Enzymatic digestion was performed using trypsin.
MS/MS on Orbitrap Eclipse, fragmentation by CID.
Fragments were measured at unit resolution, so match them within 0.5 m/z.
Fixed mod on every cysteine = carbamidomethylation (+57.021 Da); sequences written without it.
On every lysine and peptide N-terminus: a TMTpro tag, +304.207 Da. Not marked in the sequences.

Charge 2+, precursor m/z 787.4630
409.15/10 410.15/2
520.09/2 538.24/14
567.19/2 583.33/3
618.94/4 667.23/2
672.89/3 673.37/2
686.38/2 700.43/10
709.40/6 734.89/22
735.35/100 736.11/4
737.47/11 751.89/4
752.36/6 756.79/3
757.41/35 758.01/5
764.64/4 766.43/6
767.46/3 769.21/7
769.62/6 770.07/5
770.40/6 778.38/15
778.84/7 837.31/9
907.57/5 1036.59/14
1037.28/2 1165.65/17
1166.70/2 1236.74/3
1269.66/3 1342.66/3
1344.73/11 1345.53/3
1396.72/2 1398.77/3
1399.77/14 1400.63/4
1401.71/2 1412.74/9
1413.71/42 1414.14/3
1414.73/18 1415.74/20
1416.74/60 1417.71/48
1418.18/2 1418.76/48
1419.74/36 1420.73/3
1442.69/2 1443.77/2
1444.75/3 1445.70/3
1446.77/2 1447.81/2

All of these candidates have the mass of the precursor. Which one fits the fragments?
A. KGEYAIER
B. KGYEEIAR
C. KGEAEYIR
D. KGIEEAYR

Option D, KGIEEAYR.

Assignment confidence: secure, 99%
Assigned peaks: 409.15 [y3] | 410.15 [y3 isotope] | 538.24 [y4] | 667.23 [y5] | 700.43 [b7++] | 709.40 [a1] | 737.47 [b1] | 766.43 [a2] | 778.38 [precursor-H2O++] | 837.31 [y7] | 907.57 [b3] | 1036.59 [b4] | 1165.65 [b5] | 1166.70 [b5 isotope] | 1236.74 [b6] | 1399.77 [b7] | 1400.63 [b7 isotope]